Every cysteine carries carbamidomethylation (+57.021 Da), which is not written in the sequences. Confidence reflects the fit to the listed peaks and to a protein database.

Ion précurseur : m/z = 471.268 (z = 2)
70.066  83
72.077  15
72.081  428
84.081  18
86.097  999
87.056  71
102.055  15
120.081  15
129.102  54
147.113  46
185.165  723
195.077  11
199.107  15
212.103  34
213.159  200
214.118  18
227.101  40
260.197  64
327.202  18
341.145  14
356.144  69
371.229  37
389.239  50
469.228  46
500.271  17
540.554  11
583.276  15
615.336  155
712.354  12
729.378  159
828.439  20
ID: LVNPEELK [99%]
Elemental formula: C42H72N10O14; Theoretical neutral mass: 940.5229 Da; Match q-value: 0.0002; Source protein: ATP-dependent protease ATPase subunit HslU (hslU, P0A6H6); Protein positions: 233-240
Fragment assignments: [(70.07, "immonium P"), (72.08, "immonium V"), (84.08, "immonium K-NH3"), (86.10, "immonium L/I"), (87.06, "immonium N"), (102.06, "immonium E"), (129.10, "y1-H2O"), (147.11, "y1"), (185.17, "a2"), (199.11, "internal PE-CO"), (212.10, "internal NP"), (213.16, "b2"), (214.12, "internal VN"), (227.10, "internal PE"), (260.20, "y2"), (327.20, "b3"), (341.15, "internal NPE"), (356.14, "internal PEE"), (371.23, "y3-H2O"), (389.24, "y3"), (469.23, "internal PEEL"), (500.27, "y4-H2O"), (615.34, "y5"), (712.35, "y6-NH3"), (729.38, "y6"), (828.44, "y7")]

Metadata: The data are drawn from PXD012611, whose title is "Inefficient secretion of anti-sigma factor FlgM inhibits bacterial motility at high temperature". This one is from Escherichia coli. Experimental condition: run type: fraction series; material: cells; pool: peptides of all growth temperatures (37°C and 42°C); extract: high pH reversed-phase peptide fraction. Proteins were subjected to digestion with trypsin. Acquisition instrument: Q Exactive.